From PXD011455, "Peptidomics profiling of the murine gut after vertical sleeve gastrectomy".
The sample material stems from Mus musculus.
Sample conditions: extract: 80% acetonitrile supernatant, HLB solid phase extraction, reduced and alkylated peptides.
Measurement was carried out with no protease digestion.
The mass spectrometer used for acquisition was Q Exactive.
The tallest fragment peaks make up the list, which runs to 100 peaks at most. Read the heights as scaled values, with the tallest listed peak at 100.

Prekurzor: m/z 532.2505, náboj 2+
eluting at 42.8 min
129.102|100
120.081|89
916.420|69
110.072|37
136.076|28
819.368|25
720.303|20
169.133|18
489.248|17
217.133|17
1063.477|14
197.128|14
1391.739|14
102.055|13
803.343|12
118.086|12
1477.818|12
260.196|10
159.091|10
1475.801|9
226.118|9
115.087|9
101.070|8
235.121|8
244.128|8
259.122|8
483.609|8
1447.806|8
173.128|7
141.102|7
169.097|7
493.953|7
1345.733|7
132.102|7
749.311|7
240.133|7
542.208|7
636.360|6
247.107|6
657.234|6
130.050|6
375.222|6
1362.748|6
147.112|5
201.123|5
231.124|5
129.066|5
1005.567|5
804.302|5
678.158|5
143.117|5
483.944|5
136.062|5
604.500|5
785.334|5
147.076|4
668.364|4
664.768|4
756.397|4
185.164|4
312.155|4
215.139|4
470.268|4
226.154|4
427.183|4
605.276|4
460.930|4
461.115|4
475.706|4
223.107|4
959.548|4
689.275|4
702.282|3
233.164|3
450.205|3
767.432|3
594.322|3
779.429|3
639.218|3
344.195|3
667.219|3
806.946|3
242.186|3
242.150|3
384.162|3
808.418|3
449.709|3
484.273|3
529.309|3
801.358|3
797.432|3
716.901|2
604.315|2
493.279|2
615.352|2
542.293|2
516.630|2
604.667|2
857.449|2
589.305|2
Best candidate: FPVDDDDKI
Conf.: 0.99
Close rivals: none
Modified residues: none
Calculated monoisotopic mass: 1062.4870 Da
Share of listed intensity explained: 33%
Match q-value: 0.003
Observed mass: 1062.486 Da
Marked peaks:
| m/z | ion |
|---|---|
| 120.08 | imm F |
| 132.10 | y1 |
| 217.13 | a2 |
| 242.19 | y2-H2O |
| 260.20 | y2 |
| 312.16 | int(PVD) |
| 344.20 | b3 |
| 375.22 | y3 |
| 427.18 | int(PVDD) |
| 449.71 | y8-H2O²⁺ |
| 450.21 | y8-NH3²⁺ |
| 461.12 | int(DDDD) |
| 542.21 | int(PVDDD) |
| 605.28 | y5 |
| 657.23 | int(PVDDDD) |
| 689.28 | b6 |
| 720.30 | y6 |
| 801.36 | y7-H2O |
| 804.30 | b7 |
| 819.37 | y7 |
| 916.42 | y8 |